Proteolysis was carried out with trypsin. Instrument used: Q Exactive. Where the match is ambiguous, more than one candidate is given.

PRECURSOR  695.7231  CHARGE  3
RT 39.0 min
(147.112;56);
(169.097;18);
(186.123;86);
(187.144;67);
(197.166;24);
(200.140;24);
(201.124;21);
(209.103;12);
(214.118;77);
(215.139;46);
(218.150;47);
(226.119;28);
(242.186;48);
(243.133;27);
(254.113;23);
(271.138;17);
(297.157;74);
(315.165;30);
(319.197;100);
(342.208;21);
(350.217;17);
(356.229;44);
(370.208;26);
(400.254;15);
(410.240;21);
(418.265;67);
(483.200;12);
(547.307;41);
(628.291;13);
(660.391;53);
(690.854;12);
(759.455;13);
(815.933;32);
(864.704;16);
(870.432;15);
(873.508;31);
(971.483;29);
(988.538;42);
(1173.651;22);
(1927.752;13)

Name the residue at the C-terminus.
Residue: lysine (K).

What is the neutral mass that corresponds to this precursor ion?
Using (m/z − 1.00728) × 3, the mass is 2084.147 Da.

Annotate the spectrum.
mz,ion
147.112,y1 +K
218.150,y2 +A
319.197,y3 +T
418.265,y4 +V
547.307,y5 +E
660.391,y6 +L
759.455,y7 +V
873.508,y8 +N
1173.651,y11 +GKD
815.933,y15 2+
242.186,b2 +IK
356.229,b3 +N
200.140,y2-H2O
201.124,y2-NH3
400.254,y4-H2O
186.123,int. GK
187.144,int. TI-CO
214.118,int. NV
215.139,int. TI
243.133,int. IE
297.157,int. NVT-H2O
315.165,int. NVT

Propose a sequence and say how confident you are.
#1 IKNVTIENGKDNVLEVTAK	99%

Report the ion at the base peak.
mz=319.197; ion=y3; description=the last 3 residues (TAK), charge 1+